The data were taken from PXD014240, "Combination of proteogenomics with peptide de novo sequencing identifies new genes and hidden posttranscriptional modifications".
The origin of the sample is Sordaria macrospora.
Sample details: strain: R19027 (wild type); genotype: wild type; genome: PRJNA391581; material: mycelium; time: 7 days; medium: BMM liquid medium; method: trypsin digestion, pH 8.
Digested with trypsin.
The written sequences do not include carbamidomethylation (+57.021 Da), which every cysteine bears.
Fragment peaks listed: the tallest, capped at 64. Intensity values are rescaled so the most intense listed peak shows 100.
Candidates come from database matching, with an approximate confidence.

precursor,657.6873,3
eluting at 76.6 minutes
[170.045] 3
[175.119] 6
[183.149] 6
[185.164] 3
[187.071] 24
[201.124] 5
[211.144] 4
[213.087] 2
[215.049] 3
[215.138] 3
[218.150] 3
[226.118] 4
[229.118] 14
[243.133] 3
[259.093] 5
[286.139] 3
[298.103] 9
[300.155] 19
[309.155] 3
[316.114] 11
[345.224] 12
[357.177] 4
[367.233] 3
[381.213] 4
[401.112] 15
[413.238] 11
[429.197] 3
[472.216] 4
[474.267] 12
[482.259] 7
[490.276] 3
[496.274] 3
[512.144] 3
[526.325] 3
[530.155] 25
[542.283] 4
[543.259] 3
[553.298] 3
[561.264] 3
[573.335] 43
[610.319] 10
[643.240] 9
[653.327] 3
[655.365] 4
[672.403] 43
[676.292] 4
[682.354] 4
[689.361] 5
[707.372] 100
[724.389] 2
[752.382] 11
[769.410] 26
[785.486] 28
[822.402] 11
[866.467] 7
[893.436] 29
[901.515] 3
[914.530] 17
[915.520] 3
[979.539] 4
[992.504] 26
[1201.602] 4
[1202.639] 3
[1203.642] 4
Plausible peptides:
- IDALLENPLVADPGATYAK: 0.99
Molecular formula: C89H143N21O29
Monoisotopic mass: 1970.0361 Da
Error: +2.0 ppm
Matched intensity: 56%
Backbone bonds with an ion: 16 of 18
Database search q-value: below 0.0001
Protein: Homoaconitase, mitochondrial (SMACR_05116, A0A8S8ZMY5)
Position in protein: 336-354
Order not fixed by the main ion series: I1-D2, A18-K19
Ion assignments:
218.150 y2
381.213 y3
482.259 y4
553.298 y5
610.319 y6
707.372 y7
822.402 y8
893.436 y9
992.504 y10
1202.639 y12
229.118 b2
300.155 b3
413.238 b4
526.325 b5
655.365 b6
769.410 b7
866.467 b8
979.539 b9
689.361 y7-H2O
752.382 b7-NH3
201.124 a2
183.149 internal-PL-CO
187.071 internal-DA
211.144 internal-PL
213.087 internal-DP
215.138 internal-LE-CO
226.118 internal-PGA
243.133 internal-LE
286.139 internal-VAD
357.177 internal-LEN
496.274 internal-PLVAD
561.264 internal-PGATYA
1203.642 y12 iso1